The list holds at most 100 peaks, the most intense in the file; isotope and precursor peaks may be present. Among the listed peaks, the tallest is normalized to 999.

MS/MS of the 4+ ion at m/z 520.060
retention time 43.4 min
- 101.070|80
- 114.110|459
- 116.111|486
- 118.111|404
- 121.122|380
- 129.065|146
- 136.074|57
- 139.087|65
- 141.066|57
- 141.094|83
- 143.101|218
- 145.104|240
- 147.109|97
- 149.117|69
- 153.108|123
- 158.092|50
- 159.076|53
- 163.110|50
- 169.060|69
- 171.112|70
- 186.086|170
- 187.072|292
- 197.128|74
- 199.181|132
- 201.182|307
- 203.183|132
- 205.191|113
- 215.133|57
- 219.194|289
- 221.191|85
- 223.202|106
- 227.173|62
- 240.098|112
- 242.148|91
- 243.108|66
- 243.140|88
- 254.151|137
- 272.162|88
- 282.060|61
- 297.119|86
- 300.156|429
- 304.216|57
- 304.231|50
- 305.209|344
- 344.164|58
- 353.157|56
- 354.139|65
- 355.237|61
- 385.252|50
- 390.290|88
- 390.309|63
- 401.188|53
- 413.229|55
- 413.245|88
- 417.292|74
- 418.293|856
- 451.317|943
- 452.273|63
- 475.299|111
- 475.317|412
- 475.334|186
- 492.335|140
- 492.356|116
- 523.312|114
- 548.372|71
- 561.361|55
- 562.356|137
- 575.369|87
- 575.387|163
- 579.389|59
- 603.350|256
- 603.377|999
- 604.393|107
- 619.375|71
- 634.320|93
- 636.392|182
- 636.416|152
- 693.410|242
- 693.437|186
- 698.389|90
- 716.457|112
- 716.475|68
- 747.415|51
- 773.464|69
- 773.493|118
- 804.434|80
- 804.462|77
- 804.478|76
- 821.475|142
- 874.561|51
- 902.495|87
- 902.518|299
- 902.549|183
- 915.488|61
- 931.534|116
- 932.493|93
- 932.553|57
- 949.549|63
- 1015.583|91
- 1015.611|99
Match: [+304.2054]-LGQLGELIQQGGQK[+304.2054] [0.99]
PTMs: an iTRAQ 8-plex tag on the N-terminus and an iTRAQ 8-plex tag on K14 | Taxon: Felis catus | Order not shown by the fragments: G12-Q13
Peaks accounted for: b3 at 603.377, y1 at 451.317, b1 at 418.293, reporter ion at 116.111, reporter ion at 114.110, int LGE at 300.156, b2 at 475.317, reporter ion at 118.111, reporter ion at 121.122, b6 at 902.518, y4 at 693.410, y3 at 636.392, a3 at 575.387, y5 at 821.475, y2-NH3 at 562.356, b5 at 773.493, b4 at 716.457, b7 at 1015.611, y6-NH3 at 932.493, imm Q at 101.070, y5-NH3 at 804.462, y3-NH3 at 619.375, int QGG at 243.108, a1 at 390.309, y6 at 949.549, y2-H2O at 561.361

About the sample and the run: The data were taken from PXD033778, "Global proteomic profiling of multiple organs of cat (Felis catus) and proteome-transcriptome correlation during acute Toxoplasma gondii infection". Derived from Felis catus. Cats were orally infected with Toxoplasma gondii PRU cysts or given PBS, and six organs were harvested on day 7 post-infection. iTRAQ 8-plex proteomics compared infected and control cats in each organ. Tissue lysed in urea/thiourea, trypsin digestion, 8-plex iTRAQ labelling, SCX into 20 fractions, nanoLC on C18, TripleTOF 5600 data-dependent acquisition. enzyme=trypsin. Data were collected on TripleTOF 5600.